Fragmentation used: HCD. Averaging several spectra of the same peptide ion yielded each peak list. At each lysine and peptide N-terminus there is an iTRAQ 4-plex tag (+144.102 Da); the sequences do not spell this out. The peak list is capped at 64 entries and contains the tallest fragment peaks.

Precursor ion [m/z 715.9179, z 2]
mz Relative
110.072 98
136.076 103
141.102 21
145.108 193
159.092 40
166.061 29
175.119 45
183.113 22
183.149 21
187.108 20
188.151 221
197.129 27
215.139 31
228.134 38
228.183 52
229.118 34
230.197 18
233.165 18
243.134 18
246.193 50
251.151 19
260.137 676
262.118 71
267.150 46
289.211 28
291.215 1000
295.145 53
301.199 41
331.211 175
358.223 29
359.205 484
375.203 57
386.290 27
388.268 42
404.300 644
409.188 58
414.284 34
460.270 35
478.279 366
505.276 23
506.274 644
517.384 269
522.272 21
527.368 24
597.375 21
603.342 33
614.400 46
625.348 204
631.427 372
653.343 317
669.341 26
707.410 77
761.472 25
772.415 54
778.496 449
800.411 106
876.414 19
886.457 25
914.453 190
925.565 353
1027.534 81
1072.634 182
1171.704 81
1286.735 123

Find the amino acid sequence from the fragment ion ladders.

The precursor's neutral mass is 1429.821 Da, given m/z 715.9179 and charge 2+.

y series, reading in from the C-terminus, initial value water plus a proton (19.018):
y1 291.215: +272.197 = K(+144.10)
y2 404.300: +113.085 = L/I
y3 517.384: +113.084 = L/I
y4 631.427: +114.043 = N
y5 778.496: +147.069 = F
y6 925.565: +147.069 = F
y7 1072.634: +147.069 = F
y8 1171.704: +99.070 = V
Last y ion to MH+: 259.12 = D with the terminal +144.10

From a start of one proton (1.007), the b ions read from the N-terminal end:
b1 260.137: +259.130 = D with the terminal +144.10
b2 359.205: +99.068 = V
b3 506.274: +147.069 = F
b4 653.343: +147.069 = F
b5 800.411: +147.068 = F
b6 914.453: +114.042 = N
b7 1027.534: +113.081 = L/I
Whole peptide (MH+, less water) minus the last b ion: 385.28 = a gap (could be K(+144.10) + L/I, in either order)

The matching sequence is DVFFFNLLK, which has a calculated mass of 1429.821 Da. Note that the steps do not separate L from I.

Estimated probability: 0.99
Matched peaks:
145.108 intact tag
228.134 internal NL
260.137 b1
262.118 internal FN
267.150 internal FF-CO
291.215 y1
295.145 internal FF
331.211 a2
359.205 b2
375.203 internal FNL
386.290 y2-H2O
404.300 y2
409.188 internal FFN
478.279 a3
506.274 b3
517.384 y3
522.272 internal FFNL
614.400 y4-NH3
625.348 a4
631.427 y4
653.343 b4
707.410 precursor-NH3²⁺
761.472 y5-NH3
772.415 a5
778.496 y5
800.411 b5
886.457 a6
914.453 b6
925.565 y6
1027.534 b7
1072.634 y7
1171.704 y8